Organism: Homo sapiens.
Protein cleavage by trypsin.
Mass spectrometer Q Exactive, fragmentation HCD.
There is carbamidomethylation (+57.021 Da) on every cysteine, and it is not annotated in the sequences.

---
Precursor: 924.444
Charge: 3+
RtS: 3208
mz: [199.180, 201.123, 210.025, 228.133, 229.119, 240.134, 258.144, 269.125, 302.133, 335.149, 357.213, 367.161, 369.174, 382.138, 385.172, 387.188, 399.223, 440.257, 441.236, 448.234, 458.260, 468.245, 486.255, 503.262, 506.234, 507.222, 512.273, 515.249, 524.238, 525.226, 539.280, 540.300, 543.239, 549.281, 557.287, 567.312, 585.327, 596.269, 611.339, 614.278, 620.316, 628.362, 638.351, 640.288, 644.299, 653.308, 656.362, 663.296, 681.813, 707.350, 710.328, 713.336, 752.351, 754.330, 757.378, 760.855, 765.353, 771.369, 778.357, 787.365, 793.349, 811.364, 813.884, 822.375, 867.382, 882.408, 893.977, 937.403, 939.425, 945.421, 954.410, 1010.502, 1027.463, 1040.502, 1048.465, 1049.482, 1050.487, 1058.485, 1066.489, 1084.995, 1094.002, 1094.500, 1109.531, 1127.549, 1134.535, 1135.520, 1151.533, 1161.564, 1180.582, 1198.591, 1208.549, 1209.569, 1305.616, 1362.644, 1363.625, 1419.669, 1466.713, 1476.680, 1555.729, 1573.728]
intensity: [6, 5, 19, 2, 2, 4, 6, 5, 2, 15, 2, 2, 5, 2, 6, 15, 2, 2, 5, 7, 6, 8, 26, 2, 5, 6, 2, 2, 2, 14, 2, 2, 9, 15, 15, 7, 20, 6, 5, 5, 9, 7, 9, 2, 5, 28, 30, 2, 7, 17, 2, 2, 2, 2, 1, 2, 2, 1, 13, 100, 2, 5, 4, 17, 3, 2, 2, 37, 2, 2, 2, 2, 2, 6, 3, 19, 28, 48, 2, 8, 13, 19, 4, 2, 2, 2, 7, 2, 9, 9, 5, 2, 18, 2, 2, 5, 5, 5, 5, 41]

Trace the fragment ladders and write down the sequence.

The precursor is at m/z 924.444, its charge is 3+, and its neutral mass is 2770.310 Da.

Beginning at water plus a proton (19.018), read the y ions from the C-terminus:
y2 335.149: +316.131 = a gap, perhaps C(+57.02) + R
y3 448.234: +113.085 = L/I
y4 549.281: +101.047 = T
y5 620.316: +71.035 = A
y6 707.350: +87.034 = S
y7 822.375: +115.025 = D
y8 937.403: +115.028 = D
y9 1050.487: +113.084 = L/I
y10 1151.533: +101.046 = T
y11 1208.549: +57.016 = G
y12 1305.616: +97.067 = P
y13 1362.644: +57.028 = G
y14 1419.669: +57.025 = G
y15 1476.680: +57.011 = G
y16 1573.728: +97.048 = P
Taking the last y ion from MH+ leaves 1197.59 = unidentified residues

From a start of one proton (1.007), the b ions read from the N-terminal end:
b 258.144: +257.137 = a gap, perhaps E + K, or R + T
b 387.188: +129.044 = E
b 486.255: +99.067 = V
b 585.327: +99.072 = V
b 656.362: +71.035 = A
b 1127.549: +471.187 = unidentified residues
b 1198.591: +71.042 = A
b 1466.713: +268.122 = unidentified residues

Putting the steps together: [257.137 Da]EVVA[471.187 Da]APGGGPGTLDDSATL[316.131 Da]. This is not a full sequence. I and L are not distinguished.

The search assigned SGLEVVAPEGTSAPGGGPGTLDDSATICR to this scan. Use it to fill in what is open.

SGL weighs 257.138, for the gap of 257.137.
PEGTS weighs 471.197, for the gap of 471.187.
C[Carbamidomethyl]R weighs 316.132, for the gap of 316.131.
Calculated mass 2770.308 Da; observed 2770.310 Da.

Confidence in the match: secure
Labelled peaks: [(201.123, "internal-EV-CO"), (229.119, "internal-EV"), (240.134, "b(3)-H2O"), (258.144, "b(3)"), (269.125, "internal-PGGG"), (335.149, "y(2)"), (369.174, "b(4)-H2O"), (385.172, "internal-PEGT"), (387.188, "b(4)"), (399.223, "internal-GLEV"), (448.234, "y(3)"), (458.260, "a(5)"), (468.245, "b(5)-H2O"), (486.255, "b(5)"), (543.239, "internal-PEGTSA"), (549.281, "y(4)"), (567.312, "b(6)-H2O"), (585.327, "b(6)"), (596.269, "y(11)-NH3++"), (620.316, "y(5)"), (628.362, "a(7)"), (638.351, "b(7)-H2O"), (644.299, "y(12)-H2O++"), (653.308, "y(12)++"), (656.362, "b(7)"), (681.813, "y(13)++"), (707.350, "y(6)"), (710.328, "y(14)++"), (778.357, "y(16)-H2O++"), (787.365, "y(16)++"), (813.884, "y(17)-H2O++"), (822.375, "y(7)"), (937.403, "y(8)"), (1049.482, "y(22)-H2O++"), (1050.487, "y(9)"), (1058.485, "y(22)++"), (1084.995, "y(23)-H2O++"), (1094.002, "y(23)++"), (1094.500, "y(23)++ iso1"), (1127.549, "b(12)"), (1134.535, "y(24)-H2O++"), (1151.533, "y(10)"), (1180.582, "b(13)-H2O"), (1198.591, "b(13)"), (1208.549, "y(11)"), (1305.616, "y(12)"), (1362.644, "y(13)"), (1419.669, "y(14)"), (1466.713, "b(17)"), (1476.680, "y(15)"), (1555.729, "y(16)-H2O"), (1573.728, "y(16)")]